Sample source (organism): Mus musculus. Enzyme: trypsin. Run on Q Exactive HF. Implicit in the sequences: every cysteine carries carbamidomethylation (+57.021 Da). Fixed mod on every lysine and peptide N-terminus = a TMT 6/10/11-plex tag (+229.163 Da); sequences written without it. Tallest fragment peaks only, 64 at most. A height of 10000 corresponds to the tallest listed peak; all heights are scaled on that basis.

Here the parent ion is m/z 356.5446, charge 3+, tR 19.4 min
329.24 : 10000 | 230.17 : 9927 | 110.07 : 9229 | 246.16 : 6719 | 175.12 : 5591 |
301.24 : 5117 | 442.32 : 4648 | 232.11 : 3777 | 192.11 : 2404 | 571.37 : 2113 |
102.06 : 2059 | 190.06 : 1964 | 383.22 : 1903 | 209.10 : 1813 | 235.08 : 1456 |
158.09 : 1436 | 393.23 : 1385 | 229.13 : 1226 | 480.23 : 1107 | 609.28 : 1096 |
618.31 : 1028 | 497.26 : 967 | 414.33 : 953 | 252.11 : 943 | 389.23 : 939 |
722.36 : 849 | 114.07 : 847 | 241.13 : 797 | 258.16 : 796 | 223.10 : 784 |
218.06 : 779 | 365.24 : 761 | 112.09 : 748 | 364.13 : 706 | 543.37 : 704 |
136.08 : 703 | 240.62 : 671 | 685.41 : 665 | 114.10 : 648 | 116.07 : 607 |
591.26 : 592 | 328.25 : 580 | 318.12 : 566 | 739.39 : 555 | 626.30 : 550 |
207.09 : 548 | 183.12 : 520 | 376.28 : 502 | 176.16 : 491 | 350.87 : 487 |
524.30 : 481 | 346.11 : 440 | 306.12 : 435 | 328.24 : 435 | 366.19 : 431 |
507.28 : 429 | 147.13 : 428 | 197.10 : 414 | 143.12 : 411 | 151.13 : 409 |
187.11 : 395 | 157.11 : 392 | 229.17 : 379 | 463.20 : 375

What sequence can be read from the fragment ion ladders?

A precursor at m/z 356.5446 with charge 3+ means a neutral mass of 1066.612 Da.

Beginning at water plus a proton (19.018), read the y ions from the C-terminus:
y1 175.12: +156.10 = R
y2 246.16: +71.04 = A
y3 383.22: +137.06 = H
y4 497.26: +114.04 = N
y5 626.30: +129.04 = E
y6 739.39: +113.09 = L/I
The whole peptide (MH+) lies 328.23 above the last y ion, matching V with the terminal +229.16

Series: b; read from: N-terminus; start: a proton (1.007):
b1 329.24: +328.23 = V with the terminal +229.16
b2 442.32: +113.08 = L/I
b3 571.37: +129.05 = E
b4 685.41: +114.04 = N
Interval from the last b ion to the full peptide (MH+ less H2O): 364.20 = a gap, not read here

VLENHAR matches; calculated mass 1066.609 Da. The mass differences alone cannot distinguish L from I.

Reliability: confident, 99%
Annotation:
| m/z | ion |
|---|---|
| 329.24 | b1 |
| 230.17 | tag ion |
| 110.07 | imm. H |
| 246.16 | y2 |
| 175.12 | y1 |
| 301.24 | a1 |
| 442.32 | b2 |
| 192.11 | y3^2 |
| 571.37 | b3 |
| 102.06 | imm. E |
| 383.22 | y3 |
| 209.10 | internal HA |
| 158.09 | y1-NH3 |
| 229.13 | y2-NH3 |
| 480.23 | y4-NH3 |
| 609.28 | y5-NH3 |
| 497.26 | y4 |
| 414.33 | a2 |
| 252.11 | internal NH |
| 722.36 | y6-NH3 |
| 112.09 | imm. R-NH3 |
| 543.37 | a3 |
| 240.62 | y4-NH3^2 |
| 685.41 | b4 |
| 739.39 | y6 |
| 626.30 | y5 |
| 350.87 | parent-NH3^3 |
| 366.19 | y3-NH3 |
| 157.11 | y1-H2O |